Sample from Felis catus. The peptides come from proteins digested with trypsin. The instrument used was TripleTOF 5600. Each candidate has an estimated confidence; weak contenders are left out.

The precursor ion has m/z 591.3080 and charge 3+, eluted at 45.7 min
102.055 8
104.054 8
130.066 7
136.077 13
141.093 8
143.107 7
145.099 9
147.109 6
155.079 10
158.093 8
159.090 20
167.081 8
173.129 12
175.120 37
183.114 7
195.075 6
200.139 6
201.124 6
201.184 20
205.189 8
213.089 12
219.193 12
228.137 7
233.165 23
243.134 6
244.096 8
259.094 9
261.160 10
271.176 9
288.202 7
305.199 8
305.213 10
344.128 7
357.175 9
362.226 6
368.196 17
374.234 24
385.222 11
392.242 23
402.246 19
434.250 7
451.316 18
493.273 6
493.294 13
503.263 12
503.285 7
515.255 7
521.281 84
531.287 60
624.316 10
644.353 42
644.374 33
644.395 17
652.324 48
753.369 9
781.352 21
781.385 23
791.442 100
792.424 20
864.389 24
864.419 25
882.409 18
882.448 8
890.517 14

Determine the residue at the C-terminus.
It is arginine (R).

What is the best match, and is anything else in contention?
1) (itraq8)-SEMETVFLENLR [99%]

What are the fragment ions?
791.442 is y6, 521.281 is b2, 531.287 is y4, 652.324 is b3, 175.120 is y1, 644.374 is y5, 864.419 is b5-H2O, 392.242 is b1, 233.165 is int FL-CO, 781.385 is b4, 402.246 is y3, 882.409 is b5, 890.517 is y7, 493.294 is a2, 173.129 is int TV-CO, 385.222 is y3-NH3, 305.213 is cleaved tag, 261.160 is int FL, 271.176 is y2-NH3, 357.175 is int LEN, 753.369 is a4, 102.055 is immonium E, 104.054 is immonium M, 158.093 is y1-NH3, 288.202 is y2, 183.114 is int TV-H2O, 503.285 is b2-H2O, 243.134 is int LE, 201.124 is int TV

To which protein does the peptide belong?
Hydroxypyruvate isomerase (putative) (HYI, A0ABI8AF89), residues 209 to 220.